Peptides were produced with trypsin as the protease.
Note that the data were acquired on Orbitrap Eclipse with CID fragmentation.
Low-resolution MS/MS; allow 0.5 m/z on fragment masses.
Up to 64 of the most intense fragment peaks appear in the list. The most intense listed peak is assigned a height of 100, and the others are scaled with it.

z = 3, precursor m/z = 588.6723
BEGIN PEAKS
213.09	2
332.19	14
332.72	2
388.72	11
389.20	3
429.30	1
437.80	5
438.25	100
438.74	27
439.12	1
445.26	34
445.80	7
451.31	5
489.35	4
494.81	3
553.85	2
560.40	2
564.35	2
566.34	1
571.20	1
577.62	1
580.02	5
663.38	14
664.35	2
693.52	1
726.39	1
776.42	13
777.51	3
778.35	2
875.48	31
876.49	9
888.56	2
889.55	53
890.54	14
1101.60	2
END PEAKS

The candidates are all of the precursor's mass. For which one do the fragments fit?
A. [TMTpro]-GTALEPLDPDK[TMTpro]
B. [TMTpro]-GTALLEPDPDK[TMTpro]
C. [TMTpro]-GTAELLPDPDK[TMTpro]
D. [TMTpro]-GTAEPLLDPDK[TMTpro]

C, sequence [TMTpro]-GTAELLPDPDK[TMTpro].

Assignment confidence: secure
Fragment annotation: 438.25 -> y5(2+); 889.55 -> b6; 445.26 -> b6(2+); 875.48 -> y5; 332.19 -> y3(2+) or b4(2+); 663.38 -> y3 or b4; 890.54 -> b6 iso1; 776.42 -> b5; 388.72 -> b5(2+); 876.49 -> y5 iso1; 451.31 -> y1; 494.81 -> y6(2+); 777.51 -> b5 iso1; 566.34 -> y2